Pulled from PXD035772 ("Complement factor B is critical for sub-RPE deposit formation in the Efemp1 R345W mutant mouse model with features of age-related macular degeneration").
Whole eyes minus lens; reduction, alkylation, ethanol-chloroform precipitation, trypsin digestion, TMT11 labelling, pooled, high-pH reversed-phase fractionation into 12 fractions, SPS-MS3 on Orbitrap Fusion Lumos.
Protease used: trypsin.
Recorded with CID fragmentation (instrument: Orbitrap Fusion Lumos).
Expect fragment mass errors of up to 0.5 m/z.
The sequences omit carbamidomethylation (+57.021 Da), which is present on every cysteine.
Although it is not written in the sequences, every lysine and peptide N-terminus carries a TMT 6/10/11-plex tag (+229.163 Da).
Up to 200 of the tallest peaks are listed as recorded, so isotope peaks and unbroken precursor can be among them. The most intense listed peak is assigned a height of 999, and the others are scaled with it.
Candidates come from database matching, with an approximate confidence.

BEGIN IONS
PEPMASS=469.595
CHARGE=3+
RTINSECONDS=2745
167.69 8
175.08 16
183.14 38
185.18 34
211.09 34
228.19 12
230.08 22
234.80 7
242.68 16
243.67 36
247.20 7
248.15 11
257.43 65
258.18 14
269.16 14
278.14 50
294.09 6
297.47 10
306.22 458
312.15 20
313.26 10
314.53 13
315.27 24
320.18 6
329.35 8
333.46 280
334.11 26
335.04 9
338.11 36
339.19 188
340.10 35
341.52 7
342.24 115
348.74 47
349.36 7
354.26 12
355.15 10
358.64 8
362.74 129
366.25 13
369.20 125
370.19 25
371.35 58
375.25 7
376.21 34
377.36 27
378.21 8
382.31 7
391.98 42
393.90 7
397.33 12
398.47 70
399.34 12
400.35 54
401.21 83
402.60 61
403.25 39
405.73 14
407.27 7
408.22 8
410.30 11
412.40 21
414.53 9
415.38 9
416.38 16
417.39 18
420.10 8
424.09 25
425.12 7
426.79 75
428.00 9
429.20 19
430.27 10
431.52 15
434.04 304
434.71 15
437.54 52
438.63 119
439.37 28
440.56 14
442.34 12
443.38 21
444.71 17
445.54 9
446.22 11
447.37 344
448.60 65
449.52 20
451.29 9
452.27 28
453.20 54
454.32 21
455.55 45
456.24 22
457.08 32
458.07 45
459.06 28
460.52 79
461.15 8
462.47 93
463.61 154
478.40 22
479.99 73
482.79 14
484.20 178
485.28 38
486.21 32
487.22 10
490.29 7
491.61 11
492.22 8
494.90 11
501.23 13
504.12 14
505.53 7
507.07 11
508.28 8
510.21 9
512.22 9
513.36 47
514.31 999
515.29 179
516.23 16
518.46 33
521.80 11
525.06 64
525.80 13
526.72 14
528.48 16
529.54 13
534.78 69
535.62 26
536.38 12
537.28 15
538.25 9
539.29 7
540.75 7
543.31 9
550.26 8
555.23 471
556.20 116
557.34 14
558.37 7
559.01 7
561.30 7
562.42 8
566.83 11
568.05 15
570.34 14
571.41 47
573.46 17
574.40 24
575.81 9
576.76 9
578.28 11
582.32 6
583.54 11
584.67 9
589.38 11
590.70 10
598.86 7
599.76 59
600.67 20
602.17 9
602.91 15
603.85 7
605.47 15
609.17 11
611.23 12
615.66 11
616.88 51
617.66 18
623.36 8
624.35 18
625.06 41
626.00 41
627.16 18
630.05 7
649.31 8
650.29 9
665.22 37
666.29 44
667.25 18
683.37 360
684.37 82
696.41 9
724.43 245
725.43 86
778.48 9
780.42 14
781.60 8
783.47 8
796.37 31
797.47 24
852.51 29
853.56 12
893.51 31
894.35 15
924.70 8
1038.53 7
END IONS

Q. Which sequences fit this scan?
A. NGLPIQADGHR (99%)

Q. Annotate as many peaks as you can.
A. 278.14: y5++; 306.22: b4++; 342.24: y6++; 362.74: b5++; 369.20: y3; 370.19: y3 isotope; 401.21: b2; 426.79: b6++; 438.63: y8-NH3++ or y8-H2O++; 447.37: y8++; 462.47: b7++; 463.61: precursor-H2O+++; 484.20: y4; 485.28: y4 isotope; 514.31: b3; 515.29: b3 isotope; 555.23: y5; 556.20: y5 isotope; 616.88: b10++; 683.37: y6; 684.37: y6 isotope; 724.43: b5; 725.43: b5 isotope; 796.37: y7; 852.51: b6; 853.56: b6 isotope; 893.51: y8; 894.35: y8 isotope

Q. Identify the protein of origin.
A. Papilin (Papln, Q9EPX2), residues 1168 to 1178.